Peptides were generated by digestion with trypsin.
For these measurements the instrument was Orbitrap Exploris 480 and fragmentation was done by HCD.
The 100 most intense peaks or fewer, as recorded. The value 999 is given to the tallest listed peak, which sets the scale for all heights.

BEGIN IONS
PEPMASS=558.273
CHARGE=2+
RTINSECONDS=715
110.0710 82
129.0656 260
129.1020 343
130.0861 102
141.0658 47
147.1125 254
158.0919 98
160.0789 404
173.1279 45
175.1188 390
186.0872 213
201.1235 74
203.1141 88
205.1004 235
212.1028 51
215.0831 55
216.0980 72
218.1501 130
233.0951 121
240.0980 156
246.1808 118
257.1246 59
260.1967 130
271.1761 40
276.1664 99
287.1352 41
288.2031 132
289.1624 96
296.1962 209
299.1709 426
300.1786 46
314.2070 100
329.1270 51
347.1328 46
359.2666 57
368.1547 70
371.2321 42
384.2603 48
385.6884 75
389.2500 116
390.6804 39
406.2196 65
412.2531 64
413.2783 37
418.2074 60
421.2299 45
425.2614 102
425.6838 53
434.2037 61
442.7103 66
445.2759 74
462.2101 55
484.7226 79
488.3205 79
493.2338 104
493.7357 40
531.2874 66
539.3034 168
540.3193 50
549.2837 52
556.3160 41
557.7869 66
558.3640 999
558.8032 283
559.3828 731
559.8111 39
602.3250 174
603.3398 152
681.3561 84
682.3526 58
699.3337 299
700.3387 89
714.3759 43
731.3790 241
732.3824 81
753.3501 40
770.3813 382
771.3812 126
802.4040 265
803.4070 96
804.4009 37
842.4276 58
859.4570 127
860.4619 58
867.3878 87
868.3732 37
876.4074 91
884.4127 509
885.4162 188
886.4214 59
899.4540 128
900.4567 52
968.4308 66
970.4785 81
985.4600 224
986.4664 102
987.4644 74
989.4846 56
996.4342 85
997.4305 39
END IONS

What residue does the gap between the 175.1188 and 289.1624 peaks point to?
A gap of 114.0436 fits asparagine (N), residue mass 114.0429.

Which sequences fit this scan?
GAGQAEAIENR [0.99]

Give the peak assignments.
175.12 y1; 289.16 y2; 418.21 y3; 531.29 y4; 602.33 y5; 802.40 y7; 129.07 b2; 186.09 b3; 368.15 b5-NH3; 158.09 a3; 803.41 y7 13C